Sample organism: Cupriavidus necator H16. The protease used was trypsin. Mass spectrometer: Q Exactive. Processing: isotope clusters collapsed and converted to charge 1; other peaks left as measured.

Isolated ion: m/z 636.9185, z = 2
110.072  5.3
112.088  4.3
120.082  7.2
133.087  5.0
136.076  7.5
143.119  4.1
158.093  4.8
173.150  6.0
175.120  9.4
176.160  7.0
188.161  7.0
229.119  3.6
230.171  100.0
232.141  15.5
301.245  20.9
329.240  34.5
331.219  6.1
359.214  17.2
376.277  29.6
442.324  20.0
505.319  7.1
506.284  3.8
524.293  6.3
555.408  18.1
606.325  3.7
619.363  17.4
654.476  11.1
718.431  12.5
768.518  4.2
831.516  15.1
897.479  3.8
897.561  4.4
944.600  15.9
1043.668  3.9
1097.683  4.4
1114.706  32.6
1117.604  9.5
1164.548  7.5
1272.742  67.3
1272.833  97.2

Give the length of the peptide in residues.
Peptide length = 7 residues.

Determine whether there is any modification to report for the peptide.
Yes, modified as follows: a TMT 6/10/11-plex tag on the N-terminus and a TMT 6/10/11-plex tag on K7.

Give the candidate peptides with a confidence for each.
#1 [TMT6plex]-VILVNEK[TMT6plex] (secure)

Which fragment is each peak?
whole tag 230.171, a1 301.245, b1 329.240, y1 376.277, b2 442.324, y2 505.319, b3 555.408, y3 619.363, b4 654.476, y4 718.431, b5 768.518, y5 831.516, b6 897.561, y6 944.600, precursor 1272.833

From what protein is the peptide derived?
Aspartate 1-decarboxylase (panD, Q9ZHI5), residues 105 to 111.

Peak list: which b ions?
b1, b2, b3, b4, b5 and b6.

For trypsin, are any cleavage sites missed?
None.

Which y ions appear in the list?
y1, y2, y3, y4, y5 and y6.